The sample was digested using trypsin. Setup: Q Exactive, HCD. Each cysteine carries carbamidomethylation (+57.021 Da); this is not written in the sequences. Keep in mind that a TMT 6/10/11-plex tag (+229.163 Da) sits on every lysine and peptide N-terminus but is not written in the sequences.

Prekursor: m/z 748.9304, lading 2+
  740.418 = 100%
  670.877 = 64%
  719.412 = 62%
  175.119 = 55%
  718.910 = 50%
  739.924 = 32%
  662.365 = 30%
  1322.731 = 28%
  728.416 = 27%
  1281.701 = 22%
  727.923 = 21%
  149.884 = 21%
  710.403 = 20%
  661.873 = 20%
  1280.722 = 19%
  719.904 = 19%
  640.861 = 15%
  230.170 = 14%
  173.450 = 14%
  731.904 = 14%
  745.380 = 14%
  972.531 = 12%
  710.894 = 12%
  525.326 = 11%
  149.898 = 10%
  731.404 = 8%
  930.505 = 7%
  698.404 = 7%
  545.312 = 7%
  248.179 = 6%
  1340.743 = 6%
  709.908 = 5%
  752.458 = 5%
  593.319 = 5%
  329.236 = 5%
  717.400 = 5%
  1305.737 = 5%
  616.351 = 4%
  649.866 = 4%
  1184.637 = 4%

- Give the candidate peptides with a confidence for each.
  VSEAEARPPRR
Reliability: 0.98
Close rivals: nothing close

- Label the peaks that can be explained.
  y1	175.119
intact tag	230.170
b1	329.236
y4	525.326
b3	545.312
b4	616.351
b10++	661.873
a5	717.400
p-H2O++	739.924
p-NH3++	740.418
b5	745.380
y6	752.458
b7	972.531
b10	1322.731

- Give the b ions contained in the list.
  b1, b3, b4, b5, b7 and b10.

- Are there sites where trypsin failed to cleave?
  1: after R10.

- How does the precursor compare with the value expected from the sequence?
  Taking 748.9284 as the calculated m/z, the error equals +2.7 ppm.

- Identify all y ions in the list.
  y1, y4 and y6.